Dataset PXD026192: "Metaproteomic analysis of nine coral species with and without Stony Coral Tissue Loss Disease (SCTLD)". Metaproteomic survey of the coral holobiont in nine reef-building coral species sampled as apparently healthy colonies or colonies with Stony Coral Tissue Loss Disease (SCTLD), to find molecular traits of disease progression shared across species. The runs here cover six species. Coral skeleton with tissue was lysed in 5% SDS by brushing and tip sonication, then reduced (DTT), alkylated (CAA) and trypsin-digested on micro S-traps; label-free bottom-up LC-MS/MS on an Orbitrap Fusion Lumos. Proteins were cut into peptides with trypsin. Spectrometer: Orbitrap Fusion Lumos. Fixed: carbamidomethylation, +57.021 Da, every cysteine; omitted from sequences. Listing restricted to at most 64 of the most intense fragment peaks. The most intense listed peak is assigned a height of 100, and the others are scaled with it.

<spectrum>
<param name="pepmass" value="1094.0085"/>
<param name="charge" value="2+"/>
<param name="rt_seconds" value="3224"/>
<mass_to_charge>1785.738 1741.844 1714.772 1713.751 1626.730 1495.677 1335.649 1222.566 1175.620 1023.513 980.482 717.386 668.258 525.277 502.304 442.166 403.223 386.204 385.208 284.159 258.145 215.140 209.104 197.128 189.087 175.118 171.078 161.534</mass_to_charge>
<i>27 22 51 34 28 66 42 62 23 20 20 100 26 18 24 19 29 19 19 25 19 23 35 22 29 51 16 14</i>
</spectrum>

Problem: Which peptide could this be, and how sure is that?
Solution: {"STLTASMCLENFDSQVVER": 0.99}

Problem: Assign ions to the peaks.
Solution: b2-18 (171.08); y1 (175.12); b2 (189.09); int. TL-18 (197.13); int. TL (215.14); b3-18 (284.16); b4-18 (385.21); y3-17 (386.20); y6 (717.39); y10 (1222.57); y11 (1335.65); y12 (1495.68); y13 (1626.73); y14 (1713.75)

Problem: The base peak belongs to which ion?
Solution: Peak m/z 717.386 -> y6: the last 6 residues (SQVVER), charge 1+.

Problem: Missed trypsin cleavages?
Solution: No, none.

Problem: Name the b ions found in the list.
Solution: b2.